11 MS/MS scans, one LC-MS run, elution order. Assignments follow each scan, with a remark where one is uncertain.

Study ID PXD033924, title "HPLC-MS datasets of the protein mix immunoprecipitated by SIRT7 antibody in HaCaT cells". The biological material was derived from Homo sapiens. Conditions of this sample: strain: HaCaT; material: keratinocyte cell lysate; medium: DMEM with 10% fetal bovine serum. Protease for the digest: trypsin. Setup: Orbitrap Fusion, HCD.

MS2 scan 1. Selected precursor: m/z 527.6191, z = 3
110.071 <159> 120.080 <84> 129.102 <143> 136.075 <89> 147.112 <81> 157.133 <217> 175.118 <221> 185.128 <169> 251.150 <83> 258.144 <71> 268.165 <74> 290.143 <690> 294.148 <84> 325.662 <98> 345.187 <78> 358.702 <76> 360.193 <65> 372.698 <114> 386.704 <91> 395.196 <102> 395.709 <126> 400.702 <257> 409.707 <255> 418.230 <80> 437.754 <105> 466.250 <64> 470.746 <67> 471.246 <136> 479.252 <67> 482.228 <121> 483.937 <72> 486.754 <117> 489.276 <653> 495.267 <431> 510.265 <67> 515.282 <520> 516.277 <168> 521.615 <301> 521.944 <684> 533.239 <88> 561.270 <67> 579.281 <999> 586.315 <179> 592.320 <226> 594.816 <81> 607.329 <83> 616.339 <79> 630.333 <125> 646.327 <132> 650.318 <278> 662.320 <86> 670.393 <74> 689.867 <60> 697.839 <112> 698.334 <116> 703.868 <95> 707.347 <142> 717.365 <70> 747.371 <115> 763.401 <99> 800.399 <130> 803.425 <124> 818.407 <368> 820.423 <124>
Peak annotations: [(110.071, "imm. H"), (120.080, "imm. F"), (175.118, "y1"), (372.698, "b6-NH3^2"), (437.754, "b7^2"), (479.252, "y8^2"), (486.754, "b8-NH3^2"), (489.276, "y12^3"), (495.267, "b8^2"), (521.615, "parent-H2O^3"), (521.944, "parent-NH3^3"), (592.320, "y5"), (594.816, "b10^2"), (607.329, "b5-NH3"), (630.333, "b11^2"), (703.868, "b12^2"), (707.347, "y6"), (820.423, "y7")]
First choice: DRRPVHLDQAAFR - high
Explained intensity: 34%; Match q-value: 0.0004; Source protein: 5'-3' exoribonuclease 2 (XRN2, Q9H0D6); Species: Homo sapiens; Precursor neutral mass: 1579.835 Da; Residues the ladder does not order: R2-V5, Q9-A10

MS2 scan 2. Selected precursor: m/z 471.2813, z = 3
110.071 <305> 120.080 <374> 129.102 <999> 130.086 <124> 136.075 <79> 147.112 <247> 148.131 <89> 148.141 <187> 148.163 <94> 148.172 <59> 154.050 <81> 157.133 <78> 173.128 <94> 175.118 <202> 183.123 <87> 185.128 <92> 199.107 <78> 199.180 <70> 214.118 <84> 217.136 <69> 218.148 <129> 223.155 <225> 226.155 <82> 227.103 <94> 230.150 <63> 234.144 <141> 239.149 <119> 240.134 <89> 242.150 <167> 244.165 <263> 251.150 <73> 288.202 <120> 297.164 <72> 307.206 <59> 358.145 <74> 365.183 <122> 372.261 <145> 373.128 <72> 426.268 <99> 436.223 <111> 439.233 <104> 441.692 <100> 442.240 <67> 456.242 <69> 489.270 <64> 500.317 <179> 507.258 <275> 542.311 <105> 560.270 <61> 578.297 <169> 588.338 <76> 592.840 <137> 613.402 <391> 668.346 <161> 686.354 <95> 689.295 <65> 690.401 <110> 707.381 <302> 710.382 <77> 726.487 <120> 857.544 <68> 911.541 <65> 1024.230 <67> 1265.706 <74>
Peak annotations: [(129.102, "y1-H2O"), (130.086, "y1-NH3"), (147.112, "y1"), (226.155, "y2-H2O"), (242.150, "y4-NH3^2"), (244.165, "y2"), (307.206, "y5^2"), (358.145, "PEM internal"), (372.261, "y3"), (426.268, "b4"), (456.242, "KTPE internal"), (500.317, "y4"), (542.311, "y9^2"), (592.840, "y10^2"), (613.402, "y5"), (668.346, "b6-H2O"), (686.354, "b6"), (726.487, "y6"), (1265.706, "b11")]
First choice: VKTPEMIIQKPK - high
Explained intensity: 41%; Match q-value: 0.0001; Source protein: Neuroblast differentiation-associated protein AHNAK (AHNAK, Q09666); Species: Homo sapiens; Precursor neutral mass: 1410.822 Da; Residues the ladder does not order: V1-K2, E5-M6

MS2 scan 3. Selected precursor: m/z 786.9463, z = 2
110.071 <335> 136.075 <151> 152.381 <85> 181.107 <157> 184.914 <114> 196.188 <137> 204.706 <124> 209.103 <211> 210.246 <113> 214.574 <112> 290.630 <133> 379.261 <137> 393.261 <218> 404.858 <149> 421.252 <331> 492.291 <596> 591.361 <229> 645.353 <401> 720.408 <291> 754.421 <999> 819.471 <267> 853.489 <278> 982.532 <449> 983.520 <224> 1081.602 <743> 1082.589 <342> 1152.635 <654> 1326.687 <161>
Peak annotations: [(110.071, "imm. H"), (181.107, "AH-CO internal"), (209.103, "AH internal"), (393.261, "a4"), (421.252, "b4"), (492.291, "b5"), (591.361, "b6"), (645.353, "y12^2"), (720.408, "b7"), (754.421, "y7"), (819.471, "b8"), (853.489, "y8"), (982.532, "y9"), (1081.602, "y10"), (1152.635, "y11")]
First choice: IVAHAVEVPAVQSPR - fairly high
Explained intensity: 76%; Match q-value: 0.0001; Source protein: Sororin (CDCA5, Q96FF9); Species: Homo sapiens; Precursor neutral mass: 1571.878 Da; Residues the ladder does not order: I1-A3, P9-R15

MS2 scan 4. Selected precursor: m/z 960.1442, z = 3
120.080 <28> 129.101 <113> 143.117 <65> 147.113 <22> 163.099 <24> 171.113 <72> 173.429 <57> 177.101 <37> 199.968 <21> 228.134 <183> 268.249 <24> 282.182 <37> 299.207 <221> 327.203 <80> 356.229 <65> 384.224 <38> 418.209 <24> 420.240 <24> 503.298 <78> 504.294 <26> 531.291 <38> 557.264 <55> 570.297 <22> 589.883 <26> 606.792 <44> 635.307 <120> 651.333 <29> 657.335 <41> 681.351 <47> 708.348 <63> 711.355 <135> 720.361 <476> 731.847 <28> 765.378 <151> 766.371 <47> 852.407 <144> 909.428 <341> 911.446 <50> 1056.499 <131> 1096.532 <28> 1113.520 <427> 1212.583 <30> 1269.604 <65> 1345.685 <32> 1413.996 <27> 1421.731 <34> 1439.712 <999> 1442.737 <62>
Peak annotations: [(129.101, "y1-H2O"), (147.113, "y1"), (228.134, "GGL internal"), (299.207, "LGK internal"), (356.229, "GLGK internal"), (606.792, "y10^2"), (635.307, "y11^2"), (711.355, "b15-H2O^2"), (720.361, "b15^2"), (1212.583, "y10"), (1269.604, "y11"), (1421.731, "y13-H2O"), (1439.712, "b15")]
First choice: MSGTSKESLGHGGLPGLGKTC[+71.0371]LTTMDTK - low
Precursor neutral mass: 2877.411 Da

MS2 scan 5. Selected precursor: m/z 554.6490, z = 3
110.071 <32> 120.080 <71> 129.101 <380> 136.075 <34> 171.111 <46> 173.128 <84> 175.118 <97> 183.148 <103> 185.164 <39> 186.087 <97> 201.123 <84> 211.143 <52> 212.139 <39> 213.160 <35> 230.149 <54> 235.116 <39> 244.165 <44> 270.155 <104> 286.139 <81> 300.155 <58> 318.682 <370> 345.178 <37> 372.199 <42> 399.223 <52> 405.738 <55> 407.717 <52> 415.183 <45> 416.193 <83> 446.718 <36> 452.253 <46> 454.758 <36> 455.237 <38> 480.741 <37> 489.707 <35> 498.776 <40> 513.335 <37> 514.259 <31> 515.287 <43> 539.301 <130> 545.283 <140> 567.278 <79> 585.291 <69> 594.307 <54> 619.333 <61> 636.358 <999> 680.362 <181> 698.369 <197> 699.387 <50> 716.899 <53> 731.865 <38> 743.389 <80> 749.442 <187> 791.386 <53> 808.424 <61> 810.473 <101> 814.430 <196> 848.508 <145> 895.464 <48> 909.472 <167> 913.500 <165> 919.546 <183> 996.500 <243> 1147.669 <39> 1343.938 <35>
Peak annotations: [(110.071, "imm. H"), (171.111, "GL internal"), (175.118, "y1"), (183.148, "LP-CO internal"), (185.164, "VL-CO internal"), (211.143, "LP internal"), (212.139, "b2-H2O"), (213.160, "VL internal"), (230.149, "b2"), (270.155, "y4^2"), (286.139, "DGL internal"), (300.155, "GLE internal"), (318.682, "y5^2"), (345.178, "b3"), (372.199, "b7^2"), (399.223, "GLEV internal"), (407.717, "b8^2"), (415.183, "DGLE internal"), (515.287, "b5"), (539.301, "y4"), (619.333, "y5-NH3"), (636.358, "y5"), (716.899, "y13^2"), (743.389, "b7"), (749.442, "y6"), (814.430, "b8"), (848.508, "y7"), (913.500, "b9"), (919.546, "y8"), (1147.669, "y10")]
First choice: TKDGLEVAVLPHNIR - high
Explained intensity: 56%; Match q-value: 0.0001; Source protein: Protein RRP5 homolog (PDCD11, Q14690); Species: Homo sapiens; Precursor neutral mass: 1660.925 Da; Residues the ladder does not order: T1-K2, G4-L5, E6-V7, H12-I14
Probable second peptide in the scan: ISTQLDFASK [z=2] - b2 201.123, y4 452.253, y5 567.278, y6 680.362, y7 808.424, y8 909.472, y9 996.500

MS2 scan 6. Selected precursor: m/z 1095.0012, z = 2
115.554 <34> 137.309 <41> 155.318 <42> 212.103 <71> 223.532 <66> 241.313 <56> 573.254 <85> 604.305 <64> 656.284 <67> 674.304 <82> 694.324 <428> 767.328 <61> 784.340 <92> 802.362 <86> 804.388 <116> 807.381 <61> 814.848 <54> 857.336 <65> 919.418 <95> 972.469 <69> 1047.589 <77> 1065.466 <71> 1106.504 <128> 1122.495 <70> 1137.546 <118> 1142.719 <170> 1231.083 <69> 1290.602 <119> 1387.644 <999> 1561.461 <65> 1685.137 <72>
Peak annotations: [(573.254, "b5"), (656.284, "b6-H2O"), (674.304, "b6"), (694.324, "y15^2"), (784.340, "b7-H2O"), (802.362, "b7"), (1106.504, "y12"), (1290.602, "y14"), (1387.644, "y15")]
First choice: VSEEQTQPPSPAGAGMSTAMGR - low
Precursor neutral mass: 2187.988 Da

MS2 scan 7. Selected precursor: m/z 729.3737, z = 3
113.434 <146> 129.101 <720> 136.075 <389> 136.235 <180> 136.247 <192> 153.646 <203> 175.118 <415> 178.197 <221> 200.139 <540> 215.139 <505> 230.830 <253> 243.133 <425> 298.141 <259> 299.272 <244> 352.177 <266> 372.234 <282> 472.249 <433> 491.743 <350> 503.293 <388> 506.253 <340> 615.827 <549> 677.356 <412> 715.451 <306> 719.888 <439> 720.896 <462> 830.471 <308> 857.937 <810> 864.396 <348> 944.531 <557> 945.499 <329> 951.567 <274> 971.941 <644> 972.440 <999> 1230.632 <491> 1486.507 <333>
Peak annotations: [(175.118, "y1"), (472.249, "b5"), (503.293, "y4"), (715.451, "y6"), (830.471, "y7"), (857.937, "y15^2"), (945.499, "y8")]
First choice: TGKGQPSNKEDVDDLVSQLR - fairly high
Explained intensity: 21%; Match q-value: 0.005; Source protein: Nucleoprotein TPR (TPR, P12270); Species: Homo sapiens; Precursor neutral mass: 2185.099 Da; Residues the ladder does not order: T1-Q5, P6-V12, L15-V16, S17-L19

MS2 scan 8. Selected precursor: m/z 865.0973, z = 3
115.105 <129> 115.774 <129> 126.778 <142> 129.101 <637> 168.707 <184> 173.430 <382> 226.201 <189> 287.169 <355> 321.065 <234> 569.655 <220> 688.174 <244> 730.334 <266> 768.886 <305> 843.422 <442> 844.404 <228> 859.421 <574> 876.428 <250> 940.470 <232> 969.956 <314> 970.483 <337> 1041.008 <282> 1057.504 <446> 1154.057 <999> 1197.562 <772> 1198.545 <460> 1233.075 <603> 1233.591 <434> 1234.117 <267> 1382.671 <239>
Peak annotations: [(287.169, "b3"), (730.334, "y6"), (768.886, "b15^2"), (843.422, "b9"), (859.421, "parent-NH3^3"), (940.470, "b10"), (969.956, "y17^2"), (1041.008, "y19^2"), (1057.504, "y9"), (1154.057, "y21^2"), (1197.562, "y22^2"), (1233.075, "y23^2"), (1382.671, "y12")]
First choice: KASPEAASTPRDPIDVDLPEEAER - fairly high
Explained intensity: 57%; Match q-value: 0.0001; Source protein: Protein PML (PML, P29590); Species: Homo sapiens; Precursor neutral mass: 2592.270 Da; Residues the ladder does not order: P4-E5, S8-T9, R11-D12, P13-D15, V16-L18, P19-R24

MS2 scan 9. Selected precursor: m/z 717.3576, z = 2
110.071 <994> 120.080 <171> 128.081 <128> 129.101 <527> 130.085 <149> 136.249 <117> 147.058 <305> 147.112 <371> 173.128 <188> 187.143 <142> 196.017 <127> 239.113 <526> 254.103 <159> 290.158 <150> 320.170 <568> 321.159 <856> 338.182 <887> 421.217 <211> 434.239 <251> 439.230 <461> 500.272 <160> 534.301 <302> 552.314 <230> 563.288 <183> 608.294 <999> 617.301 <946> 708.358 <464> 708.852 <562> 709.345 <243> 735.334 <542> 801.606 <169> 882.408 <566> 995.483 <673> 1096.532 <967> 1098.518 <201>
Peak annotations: [(110.071, "imm. H"), (120.080, "imm. F"), (129.101, "y1-H2O"), (130.085, "y1-NH3"), (147.112, "y1"), (173.128, "a2"), (239.113, "HT internal"), (320.170, "b3-H2O"), (321.159, "y2"), (338.182, "b3"), (421.217, "b4-H2O"), (434.239, "y3"), (439.230, "b4"), (534.301, "b5-H2O"), (552.314, "b5"), (563.288, "y4"), (608.294, "y10-H2O^2"), (617.301, "y10^2"), (708.358, "parent-H2O^2"), (708.852, "parent-NH3^2"), (735.334, "y6"), (882.408, "y7"), (995.483, "y8"), (1096.532, "y9")]
First choice: SLHTLFGDELC[+71.0371]K - fairly high
Source protein: Albumin (ALB, P02769); Species: Bos taurus; Precursor neutral mass: 1432.701 Da

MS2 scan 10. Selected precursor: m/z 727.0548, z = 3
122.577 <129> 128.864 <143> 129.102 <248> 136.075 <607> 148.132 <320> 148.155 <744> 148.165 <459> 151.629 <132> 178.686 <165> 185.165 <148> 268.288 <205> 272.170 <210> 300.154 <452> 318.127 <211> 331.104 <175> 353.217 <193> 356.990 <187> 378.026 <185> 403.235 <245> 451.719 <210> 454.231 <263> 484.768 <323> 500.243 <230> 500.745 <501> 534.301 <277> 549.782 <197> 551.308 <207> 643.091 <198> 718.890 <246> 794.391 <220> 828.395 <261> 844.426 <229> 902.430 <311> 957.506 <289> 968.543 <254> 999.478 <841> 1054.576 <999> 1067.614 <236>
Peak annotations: [(129.102, "y1-H2O"), (136.075, "imm. Y"), (403.235, "b8^2"), (451.719, "y8^2"), (484.768, "b9^2"), (500.243, "y9^2"), (534.301, "b10^2"), (902.430, "y8"), (957.506, "b18-H2O^2"), (968.543, "b9"), (999.478, "y9"), (1067.614, "b10")]
First choice: GPVRAPQVYVLPPPAEEMTK - fairly high
Explained intensity: 36%; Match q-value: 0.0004; Precursor neutral mass: 2178.143 Da; Residues the ladder does not order: G1-V8, P13-K20

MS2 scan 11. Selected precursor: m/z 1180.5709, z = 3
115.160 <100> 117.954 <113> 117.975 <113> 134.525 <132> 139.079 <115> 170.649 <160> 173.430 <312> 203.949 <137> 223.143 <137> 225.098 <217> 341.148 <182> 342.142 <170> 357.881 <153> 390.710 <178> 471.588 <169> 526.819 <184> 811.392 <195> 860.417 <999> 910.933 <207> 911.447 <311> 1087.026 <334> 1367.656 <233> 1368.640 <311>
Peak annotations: [(225.098, "b2"), (341.148, "PEN internal"), (860.417, "y15^2"), (910.933, "b16^2"), (1087.026, "y19^2"), (1367.656, "b12")]
First choice: SHC[+71.0371]IAEVEKDAIPENLPPLTADFAEDKDVC[+71.0371]K - low
Precursor neutral mass: 3538.691 Da